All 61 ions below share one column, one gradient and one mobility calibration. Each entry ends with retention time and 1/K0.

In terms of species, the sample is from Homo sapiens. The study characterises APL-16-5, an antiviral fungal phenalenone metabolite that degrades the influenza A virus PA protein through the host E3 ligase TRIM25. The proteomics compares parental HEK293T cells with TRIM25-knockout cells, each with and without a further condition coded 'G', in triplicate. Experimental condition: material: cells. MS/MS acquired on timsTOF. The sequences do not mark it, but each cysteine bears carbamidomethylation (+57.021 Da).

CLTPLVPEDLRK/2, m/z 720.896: 43.1 min, 1/K0 1.023
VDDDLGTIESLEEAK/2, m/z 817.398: 54.6 min, 1/K0 1.055
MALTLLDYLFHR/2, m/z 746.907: 86.6 min, 1/K0 1.071
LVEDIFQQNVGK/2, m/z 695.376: 48.6 min, 1/K0 0.979
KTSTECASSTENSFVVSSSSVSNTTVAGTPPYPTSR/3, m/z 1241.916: 44.2 min, 1/K0 1.149
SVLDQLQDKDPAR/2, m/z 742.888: 34.6 min, 1/K0 1.045
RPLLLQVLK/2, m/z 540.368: 49.1 min, 1/K0 0.900
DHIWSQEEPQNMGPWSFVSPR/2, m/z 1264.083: 70.3 min, 1/K0 1.301
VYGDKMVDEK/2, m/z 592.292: 11.7 min, 1/K0 0.922
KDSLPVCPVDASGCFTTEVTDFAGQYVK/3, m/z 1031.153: 78.0 min, 1/K0 1.088
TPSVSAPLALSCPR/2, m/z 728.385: 45.1 min, 1/K0 1.014
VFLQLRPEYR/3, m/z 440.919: 42.1 min, 1/K0 0.788
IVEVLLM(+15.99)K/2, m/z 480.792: 41.9 min, 1/K0 0.847
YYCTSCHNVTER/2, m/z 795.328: 8.9 min, 1/K0 1.068
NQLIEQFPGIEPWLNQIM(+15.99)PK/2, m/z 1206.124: 85.0 min, 1/K0 1.302
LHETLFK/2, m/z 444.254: 20.9 min, 1/K0 0.813
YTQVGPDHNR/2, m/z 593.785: 7.4 min, 1/K0 0.907
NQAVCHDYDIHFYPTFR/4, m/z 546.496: 48.0 min, 1/K0 0.869
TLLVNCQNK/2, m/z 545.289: 18.2 min, 1/K0 0.900
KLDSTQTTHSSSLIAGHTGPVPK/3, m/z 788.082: 18.9 min, 1/K0 1.052
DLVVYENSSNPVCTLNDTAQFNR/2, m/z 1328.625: 62.6 min, 1/K0 1.344
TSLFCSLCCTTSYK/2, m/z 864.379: 52.7 min, 1/K0 1.097
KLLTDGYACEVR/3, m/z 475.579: 26.9 min, 1/K0 0.800
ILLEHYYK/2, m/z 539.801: 28.6 min, 1/K0 0.915
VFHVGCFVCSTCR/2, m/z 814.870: 38.9 min, 1/K0 1.052
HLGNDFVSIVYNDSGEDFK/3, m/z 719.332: 62.3 min, 1/K0 0.907
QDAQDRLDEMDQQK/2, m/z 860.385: 16.9 min, 1/K0 1.047
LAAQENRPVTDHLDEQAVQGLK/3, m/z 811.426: 31.4 min, 1/K0 1.013
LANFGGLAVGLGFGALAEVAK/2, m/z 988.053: 89.5 min, 1/K0 1.234
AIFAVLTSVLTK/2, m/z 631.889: 83.5 min, 1/K0 0.980
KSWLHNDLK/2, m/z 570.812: 14.1 min, 1/K0 0.906
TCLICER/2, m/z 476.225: 18.7 min, 1/K0 0.827
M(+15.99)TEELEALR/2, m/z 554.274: 27.7 min, 1/K0 0.877
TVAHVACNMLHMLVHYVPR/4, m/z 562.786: 68.2 min, 1/K0 0.869
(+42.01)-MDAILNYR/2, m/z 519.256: 72.6 min, 1/K0 0.886
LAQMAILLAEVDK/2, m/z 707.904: 75.9 min, 1/K0 0.993
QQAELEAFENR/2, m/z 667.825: 32.5 min, 1/K0 0.958
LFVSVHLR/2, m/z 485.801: 40.0 min, 1/K0 0.887
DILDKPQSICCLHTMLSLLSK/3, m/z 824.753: 79.3 min, 1/K0 0.980
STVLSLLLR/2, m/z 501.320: 75.8 min, 1/K0 0.857
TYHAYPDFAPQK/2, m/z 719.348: 26.8 min, 1/K0 0.999
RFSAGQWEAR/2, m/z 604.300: 20.4 min, 1/K0 0.930
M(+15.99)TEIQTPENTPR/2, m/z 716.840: 17.2 min, 1/K0 0.976
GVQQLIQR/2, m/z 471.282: 26.7 min, 1/K0 0.828
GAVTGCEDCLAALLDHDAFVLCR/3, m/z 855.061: 80.2 min, 1/K0 1.094
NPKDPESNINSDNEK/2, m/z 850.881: 7.6 min, 1/K0 1.059
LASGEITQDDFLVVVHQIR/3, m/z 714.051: 69.7 min, 1/K0 0.975
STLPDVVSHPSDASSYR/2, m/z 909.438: 32.6 min, 1/K0 1.127
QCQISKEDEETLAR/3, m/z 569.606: 14.9 min, 1/K0 0.866
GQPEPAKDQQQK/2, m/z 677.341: 6.6 min, 1/K0 1.007
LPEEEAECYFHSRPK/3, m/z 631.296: 29.4 min, 1/K0 0.877
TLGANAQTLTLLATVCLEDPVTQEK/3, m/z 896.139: 83.3 min, 1/K0 1.129
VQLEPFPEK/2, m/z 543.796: 39.5 min, 1/K0 0.852
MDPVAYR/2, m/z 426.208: 19.3 min, 1/K0 0.780
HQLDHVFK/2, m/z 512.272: 11.6 min, 1/K0 0.876
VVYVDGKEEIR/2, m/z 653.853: 18.9 min, 1/K0 1.019
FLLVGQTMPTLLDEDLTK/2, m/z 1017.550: 84.2 min, 1/K0 1.217
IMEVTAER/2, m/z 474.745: 18.7 min, 1/K0 0.821
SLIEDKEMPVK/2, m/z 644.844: 32.2 min, 1/K0 0.990
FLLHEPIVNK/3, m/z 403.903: 37.6 min, 1/K0 0.775
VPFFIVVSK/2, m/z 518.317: 67.0 min, 1/K0 0.860